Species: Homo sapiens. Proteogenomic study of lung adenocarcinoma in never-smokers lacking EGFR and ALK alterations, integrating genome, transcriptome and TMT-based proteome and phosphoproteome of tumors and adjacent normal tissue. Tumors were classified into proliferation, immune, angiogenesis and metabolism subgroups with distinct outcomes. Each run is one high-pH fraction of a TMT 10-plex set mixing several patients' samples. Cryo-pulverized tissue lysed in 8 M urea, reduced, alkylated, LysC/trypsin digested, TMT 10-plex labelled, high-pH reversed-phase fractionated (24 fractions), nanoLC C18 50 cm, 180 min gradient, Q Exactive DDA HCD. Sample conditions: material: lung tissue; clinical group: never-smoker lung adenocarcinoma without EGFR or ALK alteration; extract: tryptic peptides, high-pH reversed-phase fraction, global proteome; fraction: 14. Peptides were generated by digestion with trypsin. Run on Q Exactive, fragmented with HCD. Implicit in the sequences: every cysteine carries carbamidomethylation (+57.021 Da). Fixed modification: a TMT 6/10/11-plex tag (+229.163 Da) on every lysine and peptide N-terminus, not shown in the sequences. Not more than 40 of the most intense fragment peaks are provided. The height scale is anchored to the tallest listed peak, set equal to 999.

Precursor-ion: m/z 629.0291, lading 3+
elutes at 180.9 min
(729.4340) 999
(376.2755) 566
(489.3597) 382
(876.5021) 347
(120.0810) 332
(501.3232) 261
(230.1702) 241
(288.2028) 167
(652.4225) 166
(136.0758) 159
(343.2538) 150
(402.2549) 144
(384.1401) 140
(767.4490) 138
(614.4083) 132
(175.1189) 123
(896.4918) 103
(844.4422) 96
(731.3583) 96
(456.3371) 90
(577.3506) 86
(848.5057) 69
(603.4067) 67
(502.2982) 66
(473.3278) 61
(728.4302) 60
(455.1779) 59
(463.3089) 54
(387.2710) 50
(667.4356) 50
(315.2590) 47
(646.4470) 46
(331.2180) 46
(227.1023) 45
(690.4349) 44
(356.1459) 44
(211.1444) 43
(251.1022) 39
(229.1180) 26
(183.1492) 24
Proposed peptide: TAVLDFIEDYLK
Confidence: 99%
Modifications: only the fixed ones; Elemental formula: C83[13C]8H143N15[15N]2O25; Monoisotopic mass: 1884.0650 Da; Error: +0.2 ppm; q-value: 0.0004; Observed mass: 1884.065 Da
Assignments:
F immonium	120.0810
Y immonium	136.0758
internal LD	229.1180
cleaved tag	230.1702
b1+	331.2180
y1+	376.2755
b2+	402.2549
a3+	473.3278
y2+	489.3597
b3+	501.3232
b4+	614.4083
y3+	652.4225
b5+	729.4340
y4+	767.4490
a6+	848.5057
b6+	876.5021
y5+	896.4918